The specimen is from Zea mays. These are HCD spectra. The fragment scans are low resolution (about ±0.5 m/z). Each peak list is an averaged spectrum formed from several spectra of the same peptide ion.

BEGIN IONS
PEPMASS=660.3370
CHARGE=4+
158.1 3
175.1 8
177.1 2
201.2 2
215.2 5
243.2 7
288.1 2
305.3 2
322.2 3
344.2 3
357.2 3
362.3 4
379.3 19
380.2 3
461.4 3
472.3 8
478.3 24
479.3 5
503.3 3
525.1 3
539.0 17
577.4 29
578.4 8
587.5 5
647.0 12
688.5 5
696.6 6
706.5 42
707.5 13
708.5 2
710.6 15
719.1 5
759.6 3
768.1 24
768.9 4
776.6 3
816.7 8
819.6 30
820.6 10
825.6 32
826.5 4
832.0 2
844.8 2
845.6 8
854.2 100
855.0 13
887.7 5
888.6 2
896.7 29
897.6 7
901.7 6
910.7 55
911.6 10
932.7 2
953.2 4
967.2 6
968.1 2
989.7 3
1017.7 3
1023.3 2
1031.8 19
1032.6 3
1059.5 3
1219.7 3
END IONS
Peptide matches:
- RAEDREFTAPFVDDGLLEVVGFR	99%
Modified residues: none
Monoisotopic mass: 2637.3187 Da
Share of listed intensity explained: 75%
Backbone bonds with an ion: 16 of 22
Order not fixed by the main ion series: R1-E3, R5-T8, F11-V12
Annotation:
175.1	y1
305.3	y2-NH3
322.2	y2
357.2	b3
362.3	y3-NH3
379.3	y3
380.2	y3 13C
461.4	y4-NH3
472.3	b4
478.3	y4
479.3	y4 13C
503.3	b8++
539.0	b9++
577.4	y5
578.4	y5 13C
587.5	b10++
688.5	y6-H2O
706.5	y6
707.5	y6 13C
710.6	b12++
768.1	b13++
816.7	b14-H2O++
819.6	y7
820.6	y7 13C
825.6	b14++
854.2	b15++
910.7	b16++
932.7	y8
967.2	b17++
989.7	y9
1031.8	b18++
1219.7	y11